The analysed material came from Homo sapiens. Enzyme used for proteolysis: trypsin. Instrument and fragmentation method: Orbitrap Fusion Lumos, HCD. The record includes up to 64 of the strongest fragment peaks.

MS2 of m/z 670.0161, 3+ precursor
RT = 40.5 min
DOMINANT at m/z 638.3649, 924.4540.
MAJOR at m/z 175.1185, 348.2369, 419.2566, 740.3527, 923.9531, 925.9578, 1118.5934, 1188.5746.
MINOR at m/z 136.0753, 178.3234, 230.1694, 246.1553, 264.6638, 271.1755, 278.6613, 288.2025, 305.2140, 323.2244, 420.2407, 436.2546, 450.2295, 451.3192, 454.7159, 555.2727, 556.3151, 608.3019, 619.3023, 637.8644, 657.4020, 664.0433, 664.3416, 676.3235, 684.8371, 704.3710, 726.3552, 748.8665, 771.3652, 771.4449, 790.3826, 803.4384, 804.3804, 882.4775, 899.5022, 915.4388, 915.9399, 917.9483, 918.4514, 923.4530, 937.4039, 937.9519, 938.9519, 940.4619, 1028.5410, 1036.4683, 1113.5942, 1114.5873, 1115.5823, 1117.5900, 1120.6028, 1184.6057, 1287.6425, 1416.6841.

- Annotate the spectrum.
  175.12,y1
271.18,y2-NH3
288.20,y2
305.21,whole tag
436.25,b1
555.27,b6 2+
619.30,b7 2+
657.40,y5
664.34,p-NH3 3+
676.32,b8 2+
704.37,b3-NH3
740.35,b9 2+
771.44,y6
803.44,b4-NH3
804.38,b10 2+
882.48,y7-NH3
899.50,y7
1028.54,y8
1188.57,y9
1287.64,y10
1416.68,y11

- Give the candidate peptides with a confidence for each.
    (+304.21)-MREVC(+57.02)EQNQQLLR [99%]

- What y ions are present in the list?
  y1, y2, y5, y6, y7, y8, y9, y10 and y11.

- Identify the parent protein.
  Chromosome-associated kinesin KIF4A (KIF4A, O95239), residues 973 to 985.

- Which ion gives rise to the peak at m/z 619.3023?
  m/z: 619.3023 | Ion: b7 2+ | Description: the first 7 residues (MREVCEQ), charge 2+

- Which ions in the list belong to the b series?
  b1, b6, b7, b8, b9 and b10.